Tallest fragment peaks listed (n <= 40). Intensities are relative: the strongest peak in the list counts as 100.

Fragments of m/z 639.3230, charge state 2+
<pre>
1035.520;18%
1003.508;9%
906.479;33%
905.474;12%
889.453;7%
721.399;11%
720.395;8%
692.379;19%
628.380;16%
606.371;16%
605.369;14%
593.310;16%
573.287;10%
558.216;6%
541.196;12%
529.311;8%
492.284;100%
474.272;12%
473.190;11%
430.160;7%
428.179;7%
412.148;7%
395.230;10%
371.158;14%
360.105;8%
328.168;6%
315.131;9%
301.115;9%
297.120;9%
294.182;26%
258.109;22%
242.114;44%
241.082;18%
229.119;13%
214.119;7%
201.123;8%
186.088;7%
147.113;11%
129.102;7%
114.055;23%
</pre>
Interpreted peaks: y5 593.310, y6 +V 692.379, b2 +LD 229.119, b4 +ED 473.190, y5-CH4SO 529.311, y6-CH4SO 628.380, a2 201.123
Putative peptide: LDEDIVALM(ox)SR (probable, 90%)
Mods: oxidation on M9; Protein match: DNA topoisomerase 2 (Top2, P15348); Location: 212-222; Organism: Drosophila melanogaster

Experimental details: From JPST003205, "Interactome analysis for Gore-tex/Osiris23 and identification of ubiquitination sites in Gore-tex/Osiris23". Origin (species): Drosophila melanogaster. S2 cells transfected with HA- or Flag-tagged Gox; RIPA lysis; immunoprecipitation with antibody magnetic beads; digestion; nanoLC C18 with LTQ-Orbitrap Velos Pro (CID, experiment 1) or Orbitrap Eclipse with Aurora column (HCD, experiments 2-3), data-dependent. The sample: strain: Schneider 2 (S2) cells; material: cultured cells; medium: Sf-900II serum-free medium. Proteins were subjected to digestion with trypsin.